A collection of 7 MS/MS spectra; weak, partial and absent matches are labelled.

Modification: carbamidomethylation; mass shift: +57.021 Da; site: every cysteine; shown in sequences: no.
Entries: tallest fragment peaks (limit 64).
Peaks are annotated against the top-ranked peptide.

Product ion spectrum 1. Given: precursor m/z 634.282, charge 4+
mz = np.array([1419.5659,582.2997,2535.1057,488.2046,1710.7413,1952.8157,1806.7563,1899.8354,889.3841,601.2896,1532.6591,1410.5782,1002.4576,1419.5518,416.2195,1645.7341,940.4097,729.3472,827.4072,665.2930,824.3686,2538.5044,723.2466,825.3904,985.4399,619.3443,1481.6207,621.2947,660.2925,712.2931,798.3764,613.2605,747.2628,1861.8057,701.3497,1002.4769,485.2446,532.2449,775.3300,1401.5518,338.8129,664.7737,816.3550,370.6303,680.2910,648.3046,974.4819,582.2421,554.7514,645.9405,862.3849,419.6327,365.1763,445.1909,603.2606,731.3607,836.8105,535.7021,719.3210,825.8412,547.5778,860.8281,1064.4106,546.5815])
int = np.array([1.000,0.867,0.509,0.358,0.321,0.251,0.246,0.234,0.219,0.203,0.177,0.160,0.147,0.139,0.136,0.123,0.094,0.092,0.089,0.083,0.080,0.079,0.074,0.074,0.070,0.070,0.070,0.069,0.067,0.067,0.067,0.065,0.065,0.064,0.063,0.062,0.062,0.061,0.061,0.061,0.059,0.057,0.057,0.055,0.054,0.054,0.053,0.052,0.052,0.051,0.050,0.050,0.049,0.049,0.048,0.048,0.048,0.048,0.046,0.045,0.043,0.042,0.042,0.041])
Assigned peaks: no ion series assigned
Assignment: no reliable match

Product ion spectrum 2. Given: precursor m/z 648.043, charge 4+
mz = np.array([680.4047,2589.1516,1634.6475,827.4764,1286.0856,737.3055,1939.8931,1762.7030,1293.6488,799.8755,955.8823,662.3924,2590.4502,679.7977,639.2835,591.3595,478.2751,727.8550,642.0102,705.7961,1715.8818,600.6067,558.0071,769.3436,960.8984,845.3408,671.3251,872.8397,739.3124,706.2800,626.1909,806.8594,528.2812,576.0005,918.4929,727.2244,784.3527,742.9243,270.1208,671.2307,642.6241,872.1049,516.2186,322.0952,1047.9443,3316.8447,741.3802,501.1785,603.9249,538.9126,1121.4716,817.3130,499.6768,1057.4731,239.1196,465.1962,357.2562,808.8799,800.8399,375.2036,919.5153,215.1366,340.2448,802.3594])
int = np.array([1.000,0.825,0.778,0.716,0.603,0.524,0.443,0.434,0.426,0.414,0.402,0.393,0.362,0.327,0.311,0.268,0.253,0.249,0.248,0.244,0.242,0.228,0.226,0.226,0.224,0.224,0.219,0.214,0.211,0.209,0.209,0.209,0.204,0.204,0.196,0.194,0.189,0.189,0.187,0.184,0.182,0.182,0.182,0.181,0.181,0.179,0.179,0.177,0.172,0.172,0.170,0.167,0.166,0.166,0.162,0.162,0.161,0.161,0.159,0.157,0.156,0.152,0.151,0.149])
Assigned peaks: 680.4047 is b6, 2589.1516 is prec, 827.4764 is b7, 737.3055 is y13(2+), 1762.7030 is y15, 662.3924 is b6-18, 679.7977 is y12(2+), 591.3595 is b5-18, 478.2751 is b4-18, 872.8397 is y15-18(2+), 817.3130 is y14(2+), 215.1366 is a2
Assignment: EIRPLAFECDTLDNNEMVASVK with a calcium ion in place of two protons (+37.947 Da) (unlocalised) (confidence 40%); alternatively anything else (confidence 60%)

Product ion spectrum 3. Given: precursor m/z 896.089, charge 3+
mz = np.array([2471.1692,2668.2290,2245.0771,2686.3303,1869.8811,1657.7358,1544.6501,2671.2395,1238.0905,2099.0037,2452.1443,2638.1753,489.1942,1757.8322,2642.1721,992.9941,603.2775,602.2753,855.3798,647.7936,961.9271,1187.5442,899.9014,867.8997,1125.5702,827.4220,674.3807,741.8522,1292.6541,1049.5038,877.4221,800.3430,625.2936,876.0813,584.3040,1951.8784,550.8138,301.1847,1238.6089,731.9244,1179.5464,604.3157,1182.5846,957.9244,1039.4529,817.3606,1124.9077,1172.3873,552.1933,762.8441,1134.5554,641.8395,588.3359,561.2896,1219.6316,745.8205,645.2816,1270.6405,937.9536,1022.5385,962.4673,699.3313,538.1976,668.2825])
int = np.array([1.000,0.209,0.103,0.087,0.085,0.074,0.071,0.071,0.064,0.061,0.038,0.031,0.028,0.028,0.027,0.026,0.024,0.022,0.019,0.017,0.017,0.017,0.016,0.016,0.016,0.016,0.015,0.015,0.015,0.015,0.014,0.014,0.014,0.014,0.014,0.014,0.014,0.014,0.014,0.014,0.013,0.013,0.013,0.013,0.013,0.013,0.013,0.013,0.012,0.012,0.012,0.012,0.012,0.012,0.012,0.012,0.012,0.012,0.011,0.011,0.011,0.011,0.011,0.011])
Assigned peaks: no ion series assigned
Assignment: no peptide assigned

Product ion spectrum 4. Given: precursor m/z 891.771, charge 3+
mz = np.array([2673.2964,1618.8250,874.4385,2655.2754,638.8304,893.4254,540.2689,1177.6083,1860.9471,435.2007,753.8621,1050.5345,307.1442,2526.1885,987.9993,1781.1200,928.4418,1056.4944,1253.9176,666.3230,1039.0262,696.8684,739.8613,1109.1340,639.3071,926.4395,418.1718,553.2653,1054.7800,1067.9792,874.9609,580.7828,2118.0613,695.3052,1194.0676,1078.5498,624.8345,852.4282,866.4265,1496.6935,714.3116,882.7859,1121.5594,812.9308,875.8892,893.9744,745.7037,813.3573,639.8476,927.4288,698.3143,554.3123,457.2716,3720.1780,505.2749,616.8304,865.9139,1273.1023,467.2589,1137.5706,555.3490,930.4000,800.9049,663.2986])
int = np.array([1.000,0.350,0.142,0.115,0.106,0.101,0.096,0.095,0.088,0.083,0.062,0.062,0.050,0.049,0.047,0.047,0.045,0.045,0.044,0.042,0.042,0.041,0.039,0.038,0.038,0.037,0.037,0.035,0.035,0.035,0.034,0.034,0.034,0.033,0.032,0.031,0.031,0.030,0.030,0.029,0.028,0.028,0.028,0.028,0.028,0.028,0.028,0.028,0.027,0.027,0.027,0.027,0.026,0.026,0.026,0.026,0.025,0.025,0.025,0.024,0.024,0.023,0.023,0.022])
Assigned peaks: 2673.2964 is prec, 1618.8250 is b15, 874.4385 is b16(2+), 638.8304 is b12(2+), 1177.6083 is b11, 1860.9471 is b17, 435.2007 is y3, 307.1442 is y2, 987.9993 is b18(2+), 739.8613 is y12-18(2+), 926.4395 is y7, 418.1718 is y3-17, 580.7828 is b11-17(2+), 1496.6935 is y12, 813.3573 is y6, 865.9139 is b16-17(2+), 1137.5706 is y19(2+), 800.9049 is b15-18(2+)
Assignment: GNVEHKN[Deamidated]GQLVVDNLEINTYQCK (confidence 35%); alternatively GN[Deamidated]VEHKNGQLVVDNLEINTYQCK (confidence 30%); alternatively anything else (confidence 35%)

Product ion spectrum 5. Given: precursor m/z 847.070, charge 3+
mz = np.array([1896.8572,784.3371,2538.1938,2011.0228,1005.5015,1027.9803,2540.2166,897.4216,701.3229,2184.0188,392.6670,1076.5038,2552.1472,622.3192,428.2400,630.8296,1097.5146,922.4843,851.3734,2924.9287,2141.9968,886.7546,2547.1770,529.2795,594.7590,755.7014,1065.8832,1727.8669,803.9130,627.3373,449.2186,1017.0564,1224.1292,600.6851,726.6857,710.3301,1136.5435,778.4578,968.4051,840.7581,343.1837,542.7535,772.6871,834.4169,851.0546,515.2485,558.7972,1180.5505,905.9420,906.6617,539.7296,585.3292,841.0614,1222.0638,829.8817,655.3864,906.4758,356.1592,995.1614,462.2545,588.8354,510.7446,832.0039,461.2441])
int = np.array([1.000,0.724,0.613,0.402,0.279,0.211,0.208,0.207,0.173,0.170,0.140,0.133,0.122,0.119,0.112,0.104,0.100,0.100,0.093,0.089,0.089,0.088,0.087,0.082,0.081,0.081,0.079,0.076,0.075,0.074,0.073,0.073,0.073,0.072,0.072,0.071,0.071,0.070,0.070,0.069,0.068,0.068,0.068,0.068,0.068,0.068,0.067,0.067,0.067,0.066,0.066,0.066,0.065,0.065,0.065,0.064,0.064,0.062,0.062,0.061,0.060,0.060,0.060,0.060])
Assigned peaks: 784.3371 is y6, 1027.9803 is y17(2+), 897.4216 is y7, 392.6670 is y6(2+), 2141.9968 is b19, 449.2186 is y7(2+), 1180.5505 is y9, 841.0614 is prec-18(3+), 655.3864 is b7
Assignment: VGLSQGLQLCSSEPWLPECHNK (confidence 85%); alternatively anything else (confidence 15%)

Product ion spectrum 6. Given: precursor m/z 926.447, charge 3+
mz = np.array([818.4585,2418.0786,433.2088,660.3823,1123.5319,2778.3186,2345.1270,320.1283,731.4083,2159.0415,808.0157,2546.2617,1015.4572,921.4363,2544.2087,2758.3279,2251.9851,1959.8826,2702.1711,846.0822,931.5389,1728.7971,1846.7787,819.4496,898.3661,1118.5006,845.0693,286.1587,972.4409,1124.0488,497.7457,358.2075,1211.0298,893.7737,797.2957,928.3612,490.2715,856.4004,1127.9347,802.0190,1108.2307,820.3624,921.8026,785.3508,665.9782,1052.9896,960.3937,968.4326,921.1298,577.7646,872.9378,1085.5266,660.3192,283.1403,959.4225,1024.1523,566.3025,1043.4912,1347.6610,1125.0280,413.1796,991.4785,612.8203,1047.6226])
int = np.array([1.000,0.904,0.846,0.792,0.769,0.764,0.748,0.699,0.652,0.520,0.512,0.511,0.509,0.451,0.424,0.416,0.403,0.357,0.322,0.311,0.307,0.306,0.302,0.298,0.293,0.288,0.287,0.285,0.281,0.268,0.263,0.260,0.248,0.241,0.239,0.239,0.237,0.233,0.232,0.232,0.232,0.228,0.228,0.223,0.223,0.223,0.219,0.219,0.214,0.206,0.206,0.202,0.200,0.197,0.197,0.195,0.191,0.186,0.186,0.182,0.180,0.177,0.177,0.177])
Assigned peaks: 818.4585 is y7, 433.2088 is b4, 660.3823 is y5, 1123.5319 is y20(2+), 2345.1270 is y21, 320.1283 is b3, 731.4083 is y6, 2159.0415 is y19, 1015.4572 is b9-18, 1959.8826 is b18, 931.5389 is y8, 1846.7787 is b17, 872.9378 is y16(2+)
Assignment: TMSIVSYNHLGNN[Deamidated]DGQNLSAPLQFR (confidence 30%); alternatively TMSIVSYNHLGN[Deamidated]NDGQNLSAPLQFR (confidence 25%); alternatively TMSIVSYNHLGNNDGQN[Deamidated]LSAPLQFR (confidence 20%); alternatively TMSIVSYNHLGNNDGQ[Deamidated]NLSAPLQFR (confidence 5%); alternatively anything else (confidence 20%)

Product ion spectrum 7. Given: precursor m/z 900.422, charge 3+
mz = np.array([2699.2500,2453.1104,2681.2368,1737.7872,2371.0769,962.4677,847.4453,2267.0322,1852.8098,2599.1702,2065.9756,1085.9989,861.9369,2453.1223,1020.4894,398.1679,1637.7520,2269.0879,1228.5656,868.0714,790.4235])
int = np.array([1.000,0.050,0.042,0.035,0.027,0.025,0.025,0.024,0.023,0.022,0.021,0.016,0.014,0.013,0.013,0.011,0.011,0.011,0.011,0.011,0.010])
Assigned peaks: no ion series assigned
Assignment: no confident match

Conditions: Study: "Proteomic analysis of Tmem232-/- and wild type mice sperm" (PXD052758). This one is from Mus musculus. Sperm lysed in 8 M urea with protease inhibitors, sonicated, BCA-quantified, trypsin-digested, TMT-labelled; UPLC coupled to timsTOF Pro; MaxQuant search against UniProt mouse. Enzyme: trypsin. Mass spectrometer used: timsTOF Pro. These are deconvoluted peaks, so an ion of higher charge, the precursor included, can appear at its 1+ m/z.